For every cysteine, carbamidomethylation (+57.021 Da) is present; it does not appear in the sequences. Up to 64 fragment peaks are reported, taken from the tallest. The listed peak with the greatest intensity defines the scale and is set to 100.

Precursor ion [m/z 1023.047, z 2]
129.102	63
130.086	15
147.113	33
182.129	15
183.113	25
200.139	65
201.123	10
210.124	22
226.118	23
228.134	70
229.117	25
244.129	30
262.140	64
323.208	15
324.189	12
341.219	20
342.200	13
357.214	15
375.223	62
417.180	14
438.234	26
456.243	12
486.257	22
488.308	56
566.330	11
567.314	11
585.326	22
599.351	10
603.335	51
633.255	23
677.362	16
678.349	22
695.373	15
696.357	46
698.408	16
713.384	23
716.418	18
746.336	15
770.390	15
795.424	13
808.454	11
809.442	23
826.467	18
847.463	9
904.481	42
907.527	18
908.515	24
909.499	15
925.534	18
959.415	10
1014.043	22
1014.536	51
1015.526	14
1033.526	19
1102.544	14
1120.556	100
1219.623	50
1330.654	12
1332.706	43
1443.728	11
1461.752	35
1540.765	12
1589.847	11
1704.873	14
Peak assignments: 129.102 y_1-H2O; 130.086 y_1-NH3; 147.113 y_1; 200.139 a_2; 201.123 int. ID-CO; 210.124 b_2-H2O; 228.134 b_2; 229.117 int. ID; 244.129 y_2-H2O; 262.140 y_2; 323.208 b_3-H2O; 324.189 b_3-NH3; 341.219 b_3; 342.200 int. ELV; 357.214 y_3-H2O; 375.223 y_3; 417.180 int. GMID; 438.234 b_4-H2O; 456.243 b_4; 486.257 int. IDKE; 488.308 y_4; 566.330 b_5-H2O; 567.314 b_5-NH3; 585.326 y_5-H2O; 603.335 y_5; 695.373 b_6-H2O; 696.357 b_6-NH3; 698.408 y_6-H2O; 713.384 b_6; 716.418 y_6; 770.390 b_14-H2O 2+; 795.424 y_14 2+; 808.454 b_7-H2O; 809.442 b_7-NH3; 826.467 b_7; 847.463 y_7; 904.481 y_8; 907.527 b_8-H2O; 908.515 b_8-NH3; 925.534 b_8; 1014.043 precursor-H2O 2+; 1014.536 precursor-NH3 2+; 1033.526 y_9; 1102.544 y_10-H2O; 1120.556 y_10; 1219.623 y_11; 1332.706 y_12; 1443.728 y_13-H2O; 1461.752 y_13; 1540.765 b_14-NH3; 1589.847 y_14; 1704.873 y_15
Peptide call: QVIDKELVSEGMIDILDK
How sure: 99%
Molecular formula: C89H153N21O31S | Theoretical neutral mass: 2044.0762 Da | Share of listed intensity explained: 88% | Backbone bonds with an ion: 16 of 17 | Source protein: Type I restriction enzyme endonuclease subunit (hsdR, A0AAI8QI75) | Observed mass: 2044.079 Da

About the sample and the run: The sample comes from Helicobacter cinaedi CCUG 18818 = ATCC BAA-847. Conditions of this sample: strain: ATCC BAA-847. Cleavage enzyme: trypsin. Acquisition instrument: Q Exactive HF.